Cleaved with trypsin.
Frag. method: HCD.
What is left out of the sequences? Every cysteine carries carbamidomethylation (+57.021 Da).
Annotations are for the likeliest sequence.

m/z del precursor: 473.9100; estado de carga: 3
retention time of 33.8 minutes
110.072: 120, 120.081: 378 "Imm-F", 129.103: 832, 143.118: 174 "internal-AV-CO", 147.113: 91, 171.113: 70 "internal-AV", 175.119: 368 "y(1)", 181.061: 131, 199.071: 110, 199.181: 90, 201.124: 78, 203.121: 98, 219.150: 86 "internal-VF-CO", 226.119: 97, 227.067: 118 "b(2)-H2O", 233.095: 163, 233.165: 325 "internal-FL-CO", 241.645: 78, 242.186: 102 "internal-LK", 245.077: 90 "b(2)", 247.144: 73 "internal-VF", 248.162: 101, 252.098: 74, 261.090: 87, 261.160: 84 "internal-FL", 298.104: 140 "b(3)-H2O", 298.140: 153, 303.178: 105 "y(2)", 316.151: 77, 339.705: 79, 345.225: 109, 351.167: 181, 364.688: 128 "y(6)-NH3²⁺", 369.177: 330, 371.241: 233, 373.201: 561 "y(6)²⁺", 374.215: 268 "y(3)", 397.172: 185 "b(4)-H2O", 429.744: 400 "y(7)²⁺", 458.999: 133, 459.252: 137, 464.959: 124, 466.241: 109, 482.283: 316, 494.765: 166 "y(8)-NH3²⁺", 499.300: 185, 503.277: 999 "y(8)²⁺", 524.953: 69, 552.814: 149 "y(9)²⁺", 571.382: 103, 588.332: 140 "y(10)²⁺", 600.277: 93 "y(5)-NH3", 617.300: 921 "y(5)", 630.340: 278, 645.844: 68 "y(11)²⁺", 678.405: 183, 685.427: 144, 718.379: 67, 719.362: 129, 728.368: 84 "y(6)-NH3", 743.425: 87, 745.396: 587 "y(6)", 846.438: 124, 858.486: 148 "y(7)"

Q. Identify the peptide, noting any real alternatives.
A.
1. EDAVFLKNEAQR: 90%

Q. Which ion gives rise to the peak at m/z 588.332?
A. Identity of m/z 588.332: y(10)²⁺ - the last 10 residues (AVFLKNEAQR), charge 2+.

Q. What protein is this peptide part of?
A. Protein 4.2 (EPB42, P16452), residues 144 to 155.

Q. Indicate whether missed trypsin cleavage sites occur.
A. 1 in total, after K7.

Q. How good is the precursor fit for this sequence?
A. Computed m/z 473.9124, giving -5.1 ppm error.